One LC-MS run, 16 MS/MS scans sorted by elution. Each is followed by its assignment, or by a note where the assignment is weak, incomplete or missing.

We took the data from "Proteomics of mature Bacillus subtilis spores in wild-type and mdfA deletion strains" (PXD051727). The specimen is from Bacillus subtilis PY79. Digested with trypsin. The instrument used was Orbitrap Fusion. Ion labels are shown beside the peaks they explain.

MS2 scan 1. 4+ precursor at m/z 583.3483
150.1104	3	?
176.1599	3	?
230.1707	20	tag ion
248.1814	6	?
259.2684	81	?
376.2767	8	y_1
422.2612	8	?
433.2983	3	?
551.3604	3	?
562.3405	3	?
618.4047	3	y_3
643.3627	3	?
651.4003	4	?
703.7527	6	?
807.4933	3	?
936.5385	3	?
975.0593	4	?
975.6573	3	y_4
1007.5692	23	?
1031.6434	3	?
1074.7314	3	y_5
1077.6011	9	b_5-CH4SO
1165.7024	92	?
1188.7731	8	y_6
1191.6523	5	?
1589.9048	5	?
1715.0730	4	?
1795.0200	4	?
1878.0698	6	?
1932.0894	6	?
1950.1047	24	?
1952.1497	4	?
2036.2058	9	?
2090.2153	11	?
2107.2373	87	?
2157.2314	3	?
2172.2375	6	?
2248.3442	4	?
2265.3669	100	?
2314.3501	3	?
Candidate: [TMT6plex]-M[Oxidation]YK[TMT6plex]EN[Deamidated]NVK[TMT6plex]IEK[TMT6plex] selected as M+1 (weak); or [TMT6plex]-M[Oxidation]YK[TMT6plex]ENNVK[TMT6plex]IEK[TMT6plex] selected as M+2 (very weak); or [TMT6plex]-M[Oxidation]YK[TMT6plex]ENN[Deamidated]VK[TMT6plex]IEK[TMT6plex] selected as M+1 (very weak)
The 1 Da shift has two readings: isotope or deamidation.
Observed mass: 2329.364 Da (M+1 peak)

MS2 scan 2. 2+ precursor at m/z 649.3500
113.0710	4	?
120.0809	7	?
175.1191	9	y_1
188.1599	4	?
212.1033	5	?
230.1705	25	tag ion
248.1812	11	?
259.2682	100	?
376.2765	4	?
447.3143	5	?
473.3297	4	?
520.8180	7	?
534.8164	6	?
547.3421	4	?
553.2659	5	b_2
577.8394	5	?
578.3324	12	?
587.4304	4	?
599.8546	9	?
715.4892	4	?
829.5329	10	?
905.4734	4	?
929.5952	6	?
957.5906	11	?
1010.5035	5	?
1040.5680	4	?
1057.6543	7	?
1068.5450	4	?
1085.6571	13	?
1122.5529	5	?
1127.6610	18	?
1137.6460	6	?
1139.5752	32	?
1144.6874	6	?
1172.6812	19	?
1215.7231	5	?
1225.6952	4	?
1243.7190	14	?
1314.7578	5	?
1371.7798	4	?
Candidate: [TMT6plex]-YC[Carbamidomethyl]INSAALR selected as M+1 (weak)
Observed mass: 1296.685 Da (M+1 peak)

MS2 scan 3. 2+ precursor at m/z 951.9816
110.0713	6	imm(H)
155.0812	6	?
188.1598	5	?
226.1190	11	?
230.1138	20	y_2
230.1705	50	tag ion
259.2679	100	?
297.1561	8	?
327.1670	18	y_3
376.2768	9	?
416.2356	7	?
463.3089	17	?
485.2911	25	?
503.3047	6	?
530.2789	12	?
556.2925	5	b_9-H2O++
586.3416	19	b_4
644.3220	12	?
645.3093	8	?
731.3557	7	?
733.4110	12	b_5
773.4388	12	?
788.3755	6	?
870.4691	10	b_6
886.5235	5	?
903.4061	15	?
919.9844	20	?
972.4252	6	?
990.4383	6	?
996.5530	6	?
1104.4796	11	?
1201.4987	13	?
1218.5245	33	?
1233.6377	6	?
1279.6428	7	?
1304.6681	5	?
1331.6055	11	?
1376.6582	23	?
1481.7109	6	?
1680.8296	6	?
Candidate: [TMT6plex]-GLADFHTASVGYQPPN (moderate)
Observed mass: 1901.949 Da

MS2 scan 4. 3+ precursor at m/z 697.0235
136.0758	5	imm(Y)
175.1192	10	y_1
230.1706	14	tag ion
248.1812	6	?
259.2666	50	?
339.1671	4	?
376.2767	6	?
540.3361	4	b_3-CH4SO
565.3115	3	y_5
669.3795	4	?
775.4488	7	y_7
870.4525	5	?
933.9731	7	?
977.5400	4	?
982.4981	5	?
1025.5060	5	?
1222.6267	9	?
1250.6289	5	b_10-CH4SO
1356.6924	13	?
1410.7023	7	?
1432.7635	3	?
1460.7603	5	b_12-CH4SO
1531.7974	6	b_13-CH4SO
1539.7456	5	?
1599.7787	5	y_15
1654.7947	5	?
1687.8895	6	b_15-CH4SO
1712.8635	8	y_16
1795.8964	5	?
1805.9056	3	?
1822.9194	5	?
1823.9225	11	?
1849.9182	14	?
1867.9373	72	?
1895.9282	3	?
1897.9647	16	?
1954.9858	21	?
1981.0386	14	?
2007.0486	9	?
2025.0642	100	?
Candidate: [TMT6plex]-M[Oxidation]LNESNISGTPLAVGYR with a sodium ion in place of a proton (+21.982 Da); the site is not settled (weak)
Observed mass: 2088.049 Da

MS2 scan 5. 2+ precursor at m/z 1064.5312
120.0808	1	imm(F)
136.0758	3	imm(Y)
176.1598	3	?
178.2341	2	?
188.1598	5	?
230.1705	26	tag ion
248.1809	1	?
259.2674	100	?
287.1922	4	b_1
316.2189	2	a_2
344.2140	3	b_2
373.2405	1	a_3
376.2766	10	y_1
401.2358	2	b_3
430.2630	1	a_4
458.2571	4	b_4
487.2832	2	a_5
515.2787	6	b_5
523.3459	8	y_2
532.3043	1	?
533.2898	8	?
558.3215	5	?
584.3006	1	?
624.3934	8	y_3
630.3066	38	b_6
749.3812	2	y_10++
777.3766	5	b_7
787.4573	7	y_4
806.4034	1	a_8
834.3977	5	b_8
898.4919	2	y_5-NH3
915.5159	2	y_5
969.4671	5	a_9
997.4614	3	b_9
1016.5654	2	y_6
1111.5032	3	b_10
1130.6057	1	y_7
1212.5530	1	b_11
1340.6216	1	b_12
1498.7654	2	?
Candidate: [TMT6plex]-GGGGGN[Deamidated]FGYNTQYTFK[TMT6plex] selected as M+1 (strong)
Share of listed intensity explained: 56%
Observed mass: 2127.048 Da (M+1 peak)
Order not fixed by the main ion series: none

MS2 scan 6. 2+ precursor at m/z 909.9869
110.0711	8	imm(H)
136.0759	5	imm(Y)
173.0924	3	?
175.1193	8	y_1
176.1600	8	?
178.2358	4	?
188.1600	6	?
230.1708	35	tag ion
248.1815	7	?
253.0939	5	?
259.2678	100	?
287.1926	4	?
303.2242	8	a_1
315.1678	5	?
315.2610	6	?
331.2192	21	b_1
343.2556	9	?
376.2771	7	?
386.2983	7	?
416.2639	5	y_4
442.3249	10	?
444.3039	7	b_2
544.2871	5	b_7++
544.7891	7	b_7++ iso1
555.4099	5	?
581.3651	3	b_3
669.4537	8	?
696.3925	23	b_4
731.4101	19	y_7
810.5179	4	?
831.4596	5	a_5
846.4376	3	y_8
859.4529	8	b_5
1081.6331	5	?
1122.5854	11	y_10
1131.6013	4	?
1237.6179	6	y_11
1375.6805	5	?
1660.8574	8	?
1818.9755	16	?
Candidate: [TMT6plex]-TIHDYIDVSEIAGR selected as M+1 (very strong)
Share of listed intensity explained: 44%
Observed mass: 1817.959 Da (M+1 peak)
Order not fixed by the main ion series: V8-E10, I11-G13

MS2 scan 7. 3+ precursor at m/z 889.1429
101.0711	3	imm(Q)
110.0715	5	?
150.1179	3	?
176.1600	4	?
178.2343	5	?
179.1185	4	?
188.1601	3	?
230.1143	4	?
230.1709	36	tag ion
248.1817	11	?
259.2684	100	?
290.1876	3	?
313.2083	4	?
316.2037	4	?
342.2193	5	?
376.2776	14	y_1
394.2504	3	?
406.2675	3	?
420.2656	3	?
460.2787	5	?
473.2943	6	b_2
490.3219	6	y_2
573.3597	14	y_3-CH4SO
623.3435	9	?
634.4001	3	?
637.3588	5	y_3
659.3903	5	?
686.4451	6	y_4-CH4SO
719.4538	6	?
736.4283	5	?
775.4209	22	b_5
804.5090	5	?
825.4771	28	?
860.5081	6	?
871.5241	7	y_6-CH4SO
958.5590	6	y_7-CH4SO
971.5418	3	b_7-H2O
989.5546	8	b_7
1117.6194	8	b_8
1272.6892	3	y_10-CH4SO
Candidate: DK[TMT6plex]TSNITQLVADQSGQIM[Oxidation]NK[TMT6plex] (strong)
Share of listed intensity explained: 38%
Observed mass: 2664.407 Da
Order not fixed by the main ion series: D1-K2, T3-N5, I6-T7, L9-I17

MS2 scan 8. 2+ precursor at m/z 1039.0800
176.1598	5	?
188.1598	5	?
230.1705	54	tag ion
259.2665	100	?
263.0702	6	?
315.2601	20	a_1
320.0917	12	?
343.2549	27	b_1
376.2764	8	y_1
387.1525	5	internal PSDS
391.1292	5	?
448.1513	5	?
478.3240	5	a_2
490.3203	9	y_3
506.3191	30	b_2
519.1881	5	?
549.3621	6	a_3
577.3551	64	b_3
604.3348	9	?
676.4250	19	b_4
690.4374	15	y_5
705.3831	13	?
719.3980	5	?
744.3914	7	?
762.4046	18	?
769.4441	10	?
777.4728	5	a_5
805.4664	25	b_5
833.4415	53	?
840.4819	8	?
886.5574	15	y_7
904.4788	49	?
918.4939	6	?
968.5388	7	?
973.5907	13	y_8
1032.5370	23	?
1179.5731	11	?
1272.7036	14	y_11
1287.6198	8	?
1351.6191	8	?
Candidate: [TMT6plex]-IYAVEPSDSPVLSGGK[TMT6plex] (very strong)
Share of listed intensity explained: 47%
Observed mass: 2076.145 Da
Order not fixed by the main ion series: P6-D8, P10-V11, L12-S13

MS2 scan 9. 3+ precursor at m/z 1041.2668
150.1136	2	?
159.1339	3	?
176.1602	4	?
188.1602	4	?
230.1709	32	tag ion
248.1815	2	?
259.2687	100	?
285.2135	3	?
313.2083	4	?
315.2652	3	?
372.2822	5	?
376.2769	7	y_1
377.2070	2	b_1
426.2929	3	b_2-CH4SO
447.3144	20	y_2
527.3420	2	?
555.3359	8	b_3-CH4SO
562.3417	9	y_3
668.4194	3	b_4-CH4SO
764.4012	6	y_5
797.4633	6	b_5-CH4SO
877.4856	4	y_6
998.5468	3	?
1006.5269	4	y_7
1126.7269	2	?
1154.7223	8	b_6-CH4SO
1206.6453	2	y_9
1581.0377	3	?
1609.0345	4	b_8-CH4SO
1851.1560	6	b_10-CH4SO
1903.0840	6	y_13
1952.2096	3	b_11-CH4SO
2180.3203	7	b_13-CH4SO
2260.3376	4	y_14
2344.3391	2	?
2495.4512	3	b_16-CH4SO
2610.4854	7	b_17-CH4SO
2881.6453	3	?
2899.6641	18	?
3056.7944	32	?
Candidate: [TMT6plex]-M[Oxidation]IEIEK[TMT6plex]PK[TMT6plex]IETVEISDDAK[TMT6plex] selected as M+1 (very strong)
Share of listed intensity explained: 44%
Observed mass: 3120.779 Da (M+1 peak)
Order not fixed by the main ion series: I2-E5, P7-E10, T11-V12, S15-D16

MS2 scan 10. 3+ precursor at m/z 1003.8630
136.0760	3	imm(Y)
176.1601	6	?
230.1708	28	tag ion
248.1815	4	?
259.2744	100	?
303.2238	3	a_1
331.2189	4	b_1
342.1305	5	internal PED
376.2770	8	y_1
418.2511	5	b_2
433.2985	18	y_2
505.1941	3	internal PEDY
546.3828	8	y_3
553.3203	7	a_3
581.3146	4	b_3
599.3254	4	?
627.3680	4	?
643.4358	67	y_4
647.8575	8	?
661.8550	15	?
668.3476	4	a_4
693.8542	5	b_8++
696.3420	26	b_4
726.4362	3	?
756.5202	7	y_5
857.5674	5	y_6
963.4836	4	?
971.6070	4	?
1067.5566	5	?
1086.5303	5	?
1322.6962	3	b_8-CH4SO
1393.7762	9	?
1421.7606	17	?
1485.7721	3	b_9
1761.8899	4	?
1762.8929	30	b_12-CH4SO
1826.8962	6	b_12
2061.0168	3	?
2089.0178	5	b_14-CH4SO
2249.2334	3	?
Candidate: [TMT6plex]-TSYN[Deamidated]M[Oxidation]K[TMT6plex]GEVPEDYYTIPLGK[TMT6plex] (very strong)
Share of listed intensity explained: 57%
Observed mass: 3008.567 Da
Order not fixed by the main ion series: M5-E8, P10-D12

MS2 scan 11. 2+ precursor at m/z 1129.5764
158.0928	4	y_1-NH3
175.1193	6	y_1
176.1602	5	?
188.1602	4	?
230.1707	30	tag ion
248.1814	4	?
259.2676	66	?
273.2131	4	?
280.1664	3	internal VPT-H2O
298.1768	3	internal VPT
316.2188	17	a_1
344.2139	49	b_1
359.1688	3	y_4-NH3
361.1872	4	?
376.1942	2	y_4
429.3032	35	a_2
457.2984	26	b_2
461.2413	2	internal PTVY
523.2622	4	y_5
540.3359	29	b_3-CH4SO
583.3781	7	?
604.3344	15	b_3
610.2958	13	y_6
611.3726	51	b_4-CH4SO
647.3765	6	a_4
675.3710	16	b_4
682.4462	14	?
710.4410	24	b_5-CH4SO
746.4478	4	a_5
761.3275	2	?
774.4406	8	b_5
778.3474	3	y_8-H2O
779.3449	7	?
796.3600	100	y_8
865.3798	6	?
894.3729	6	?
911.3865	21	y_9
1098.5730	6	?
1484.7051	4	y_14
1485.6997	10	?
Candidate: [TMT6plex]-NIM[Oxidation]AVPTVYLN[Deamidated]GESFGSGR (strong)
Share of listed intensity explained: 77%
Observed mass: 2257.138 Da
Order not fixed by the main ion series: P6-L10, G12-E13, G16-G18

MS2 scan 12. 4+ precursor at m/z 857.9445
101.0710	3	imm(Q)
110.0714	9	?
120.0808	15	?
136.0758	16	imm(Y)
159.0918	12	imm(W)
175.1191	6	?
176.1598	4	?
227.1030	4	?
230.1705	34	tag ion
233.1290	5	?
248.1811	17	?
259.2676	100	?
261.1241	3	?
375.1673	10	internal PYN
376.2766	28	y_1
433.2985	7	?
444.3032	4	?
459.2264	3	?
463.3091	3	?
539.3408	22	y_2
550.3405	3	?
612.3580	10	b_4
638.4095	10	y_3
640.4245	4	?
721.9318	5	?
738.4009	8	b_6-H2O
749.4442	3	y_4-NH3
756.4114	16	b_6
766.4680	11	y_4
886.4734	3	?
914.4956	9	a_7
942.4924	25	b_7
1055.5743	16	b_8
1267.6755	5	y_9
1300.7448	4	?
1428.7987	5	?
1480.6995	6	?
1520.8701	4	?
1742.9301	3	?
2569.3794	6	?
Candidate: [TMT6plex]-GPIDGSWIYTQPEPYNIN[Deamidated]GETVQVYK[TMT6plex] selected as M+1 (strong)
Share of listed intensity explained: 52%
Observed mass: 3427.749 Da (M+1 peak)
Order not fixed by the main ion series: G1-D4, G5-S6, Y9-I17, N18-V22

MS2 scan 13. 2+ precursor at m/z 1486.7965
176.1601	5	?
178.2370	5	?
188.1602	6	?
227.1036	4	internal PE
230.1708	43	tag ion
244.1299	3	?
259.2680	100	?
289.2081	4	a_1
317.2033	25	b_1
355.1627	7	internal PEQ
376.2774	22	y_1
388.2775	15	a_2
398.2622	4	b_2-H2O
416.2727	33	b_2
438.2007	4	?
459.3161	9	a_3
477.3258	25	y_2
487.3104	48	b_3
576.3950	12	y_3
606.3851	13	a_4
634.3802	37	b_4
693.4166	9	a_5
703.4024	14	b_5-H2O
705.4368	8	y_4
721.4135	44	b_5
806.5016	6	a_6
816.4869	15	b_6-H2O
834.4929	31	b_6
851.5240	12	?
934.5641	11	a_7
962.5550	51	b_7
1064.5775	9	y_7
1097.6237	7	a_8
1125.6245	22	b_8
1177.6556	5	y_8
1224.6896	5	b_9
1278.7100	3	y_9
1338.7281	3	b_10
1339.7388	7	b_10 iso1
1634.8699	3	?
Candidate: [TMT6plex]-SVAFSLQYVNPEQTLTEEEVTK[TMT6plex] selected as M+2 (very strong)
Share of listed intensity explained: 80%
Observed mass: 2971.578 Da (M+2 peak)
Order not fixed by the main ion series: P11-Q13, T16-E18

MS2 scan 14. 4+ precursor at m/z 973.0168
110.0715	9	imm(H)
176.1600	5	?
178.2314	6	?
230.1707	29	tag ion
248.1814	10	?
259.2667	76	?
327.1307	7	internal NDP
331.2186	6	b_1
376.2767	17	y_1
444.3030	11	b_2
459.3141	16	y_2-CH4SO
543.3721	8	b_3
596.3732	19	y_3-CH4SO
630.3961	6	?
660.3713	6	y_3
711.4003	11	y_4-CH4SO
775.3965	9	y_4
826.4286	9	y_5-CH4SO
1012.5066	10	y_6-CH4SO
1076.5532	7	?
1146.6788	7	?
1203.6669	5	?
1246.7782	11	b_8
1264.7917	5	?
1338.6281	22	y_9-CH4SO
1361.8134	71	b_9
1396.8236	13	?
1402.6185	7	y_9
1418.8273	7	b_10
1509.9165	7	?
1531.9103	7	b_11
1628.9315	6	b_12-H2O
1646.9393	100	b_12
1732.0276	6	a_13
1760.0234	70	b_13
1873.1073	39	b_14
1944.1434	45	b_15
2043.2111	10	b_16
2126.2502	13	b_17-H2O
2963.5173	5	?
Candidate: [TMT6plex]-TLVSTASK[TMT6plex]DGIDLIAVTINDPNDWDDHM[Oxidation]K[TMT6plex] selected as M+1 (strong)
Share of listed intensity explained: 79%
Observed mass: 3888.038 Da (M+1 peak)
Order not fixed by the main ion series: S4-K8, T17-D20, P21-D25, H27-M28

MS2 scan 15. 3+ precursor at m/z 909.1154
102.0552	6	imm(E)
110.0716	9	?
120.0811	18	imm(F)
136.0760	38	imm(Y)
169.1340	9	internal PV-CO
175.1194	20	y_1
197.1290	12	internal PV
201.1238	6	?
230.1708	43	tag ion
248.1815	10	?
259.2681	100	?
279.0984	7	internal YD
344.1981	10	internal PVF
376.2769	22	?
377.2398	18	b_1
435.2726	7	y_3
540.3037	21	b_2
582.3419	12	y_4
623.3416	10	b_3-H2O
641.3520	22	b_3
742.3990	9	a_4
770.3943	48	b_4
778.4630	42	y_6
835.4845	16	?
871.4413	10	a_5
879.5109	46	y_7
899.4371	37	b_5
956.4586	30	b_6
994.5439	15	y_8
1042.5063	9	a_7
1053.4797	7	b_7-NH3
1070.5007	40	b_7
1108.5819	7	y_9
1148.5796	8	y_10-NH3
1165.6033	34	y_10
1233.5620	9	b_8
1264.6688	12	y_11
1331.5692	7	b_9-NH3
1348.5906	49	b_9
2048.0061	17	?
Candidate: [TMT6plex]-FYTEEGNYDIVGNN[Deamidated]TPVFFIR (very strong)
Share of listed intensity explained: 79%
Observed mass: 2724.324 Da
Order not fixed by the main ion series: P16-V17, F19-I20

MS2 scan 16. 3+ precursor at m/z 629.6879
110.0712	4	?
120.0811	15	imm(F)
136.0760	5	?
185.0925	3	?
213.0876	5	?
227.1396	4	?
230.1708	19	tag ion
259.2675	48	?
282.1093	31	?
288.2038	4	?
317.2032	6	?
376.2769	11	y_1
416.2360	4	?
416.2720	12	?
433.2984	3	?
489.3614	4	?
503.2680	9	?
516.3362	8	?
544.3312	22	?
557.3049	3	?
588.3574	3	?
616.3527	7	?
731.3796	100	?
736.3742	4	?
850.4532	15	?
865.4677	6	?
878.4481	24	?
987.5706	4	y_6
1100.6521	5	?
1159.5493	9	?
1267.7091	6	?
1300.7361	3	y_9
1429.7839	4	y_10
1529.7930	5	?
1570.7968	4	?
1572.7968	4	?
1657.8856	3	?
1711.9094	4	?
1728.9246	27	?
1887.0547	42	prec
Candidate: [TMT6plex]-LDELAEELFISK[TMT6plex] + a sodium ion in place of a proton (+21.982 Da) (site open) (very weak)
Observed mass: 1886.042 Da